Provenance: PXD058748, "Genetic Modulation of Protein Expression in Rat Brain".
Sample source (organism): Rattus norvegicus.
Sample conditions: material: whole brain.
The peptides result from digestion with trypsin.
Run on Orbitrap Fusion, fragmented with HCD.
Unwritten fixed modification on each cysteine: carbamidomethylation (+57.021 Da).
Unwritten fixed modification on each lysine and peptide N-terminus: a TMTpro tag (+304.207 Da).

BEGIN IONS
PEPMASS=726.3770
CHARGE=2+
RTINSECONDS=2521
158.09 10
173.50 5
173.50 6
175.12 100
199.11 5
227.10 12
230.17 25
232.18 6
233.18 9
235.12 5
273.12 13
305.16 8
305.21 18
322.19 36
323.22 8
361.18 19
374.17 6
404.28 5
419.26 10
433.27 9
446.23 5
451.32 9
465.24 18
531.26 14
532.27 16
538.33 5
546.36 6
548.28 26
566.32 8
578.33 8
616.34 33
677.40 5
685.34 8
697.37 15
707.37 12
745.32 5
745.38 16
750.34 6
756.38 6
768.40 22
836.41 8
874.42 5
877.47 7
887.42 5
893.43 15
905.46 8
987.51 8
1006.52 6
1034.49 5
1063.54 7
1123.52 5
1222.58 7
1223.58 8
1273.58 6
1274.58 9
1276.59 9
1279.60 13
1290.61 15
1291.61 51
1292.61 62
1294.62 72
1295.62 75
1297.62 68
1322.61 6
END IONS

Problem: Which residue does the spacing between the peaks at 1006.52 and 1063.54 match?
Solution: The match is glycine (G): gap 57.02, residue mass 57.02.

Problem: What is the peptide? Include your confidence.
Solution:
* CLEEGLGVDR (prob. 0.99)

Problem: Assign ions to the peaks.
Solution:
mz,ion
158.09,y1-NH3
175.12,y1
273.12,y2-NH3
305.21,intact tag
446.23,y4
465.24,b1
578.33,b2
616.34,y6
707.37,b3
745.38,y7
836.41,b4
874.42,y8
893.43,b5
987.51,y9
1006.52,b6
1063.54,b7